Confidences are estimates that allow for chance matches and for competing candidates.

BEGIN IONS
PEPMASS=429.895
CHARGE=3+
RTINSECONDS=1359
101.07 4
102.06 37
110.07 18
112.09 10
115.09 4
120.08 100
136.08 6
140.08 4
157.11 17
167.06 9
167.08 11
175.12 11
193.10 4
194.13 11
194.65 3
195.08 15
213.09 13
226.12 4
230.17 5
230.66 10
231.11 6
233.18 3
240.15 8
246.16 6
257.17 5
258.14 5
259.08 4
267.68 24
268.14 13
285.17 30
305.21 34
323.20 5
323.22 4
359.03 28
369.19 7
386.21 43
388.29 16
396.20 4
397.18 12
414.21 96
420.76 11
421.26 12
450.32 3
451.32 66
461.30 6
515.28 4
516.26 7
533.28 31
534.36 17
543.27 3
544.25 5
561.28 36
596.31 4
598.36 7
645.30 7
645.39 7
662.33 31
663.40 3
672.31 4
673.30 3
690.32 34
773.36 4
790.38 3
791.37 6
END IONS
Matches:
  RQEFEM(+15.99)K(+304.21)	0.99
Modified residues: oxidation on M6 and a TMTpro tag on K7; Theoretical neutral mass: 1286.6614 Da; Intensity explained: 65%; Cleavages seen: 5 of 6; Protein match: Alpha-2-macroglobulin (A2M, Q7SIH1); Position in protein: 313-319; Order not fixed by the main ion series: R1-Q2
Peak labels: 101.07 immonium Q, 102.06 immonium E, 112.09 immonium R-NH3, 120.08 immonium F, 257.17 a2, 268.14 b2-NH3, 285.17 b2, 305.21 intact tag, 386.21 a3, 396.20 b3-H2O, 397.18 b3-NH3, 414.21 b3, 451.32 y1, 533.28 a4, 534.36 y2-CH4SO, 543.27 b4-H2O, 544.25 b4-NH3, 561.28 b4, 598.36 y2, 662.33 a5, 663.40 y3-CH4SO, 672.31 b5-H2O, 673.30 b5-NH3, 690.32 b5

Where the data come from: Species: Homo sapiens. The sample: strain: PC3; fraction: 18. enzyme=trypsin. Tandem mass spectra were obtained on Q Exactive by means of HCD fragmentation.